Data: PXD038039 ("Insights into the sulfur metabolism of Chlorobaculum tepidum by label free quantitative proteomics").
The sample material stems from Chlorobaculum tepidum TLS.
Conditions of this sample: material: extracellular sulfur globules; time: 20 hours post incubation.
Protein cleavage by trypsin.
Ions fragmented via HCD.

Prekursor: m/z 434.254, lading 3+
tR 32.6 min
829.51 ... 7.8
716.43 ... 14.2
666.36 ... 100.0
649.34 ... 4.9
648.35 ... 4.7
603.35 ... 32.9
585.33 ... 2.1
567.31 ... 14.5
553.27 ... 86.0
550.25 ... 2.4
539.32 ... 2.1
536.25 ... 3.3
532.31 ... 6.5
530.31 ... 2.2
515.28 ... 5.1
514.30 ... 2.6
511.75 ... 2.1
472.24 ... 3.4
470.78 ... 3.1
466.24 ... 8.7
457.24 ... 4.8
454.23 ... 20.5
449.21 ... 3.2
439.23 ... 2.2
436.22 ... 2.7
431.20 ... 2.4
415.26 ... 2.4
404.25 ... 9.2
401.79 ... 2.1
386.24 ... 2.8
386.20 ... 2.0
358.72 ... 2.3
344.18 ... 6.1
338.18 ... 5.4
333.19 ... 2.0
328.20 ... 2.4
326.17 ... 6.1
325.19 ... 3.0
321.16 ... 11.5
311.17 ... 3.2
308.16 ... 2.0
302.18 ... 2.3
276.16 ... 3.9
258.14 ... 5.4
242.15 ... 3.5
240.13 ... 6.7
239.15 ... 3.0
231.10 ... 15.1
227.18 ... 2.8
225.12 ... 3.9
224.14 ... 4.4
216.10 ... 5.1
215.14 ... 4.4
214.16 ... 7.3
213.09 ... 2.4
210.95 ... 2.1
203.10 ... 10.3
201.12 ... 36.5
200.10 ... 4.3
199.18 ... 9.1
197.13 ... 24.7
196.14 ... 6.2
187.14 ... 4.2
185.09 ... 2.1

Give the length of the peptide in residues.
It has 11 residues.

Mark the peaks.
[(276.16, "y2 +EK"), (404.25, "y3 +K"), (532.31, "y4 +Q"), (603.35, "y5 +A"), (302.18, "y5^2"), (716.43, "y6 +I"), (358.72, "y6^2"), (829.51, "y7 +L"), (415.26, "y7^2"), (530.31, "y9^2 +TE"), (242.15, "b2 +QI"), (472.24, "b4 +TE"), (585.33, "b5 +L"), (258.14, "y2-H2O"), (386.24, "y3-H2O"), (514.30, "y4-H2O"), (515.28, "y4-NH3"), (470.78, "y8-H2O^2"), (224.14, "b2-H2O"), (225.12, "b2-NH3"), (325.19, "b3-H2O"), (326.17, "b3-NH3"), (454.23, "b4-H2O"), (567.31, "b5-H2O"), (214.16, "a2"), (328.20, "internal-AQK"), (344.18, "internal-ITE"), (386.20, "internal-QKE"), (457.24, "internal-AQKE")]

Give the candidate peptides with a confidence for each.
QITELIAQKEK
Match confidence: 99%
Other contenders: none close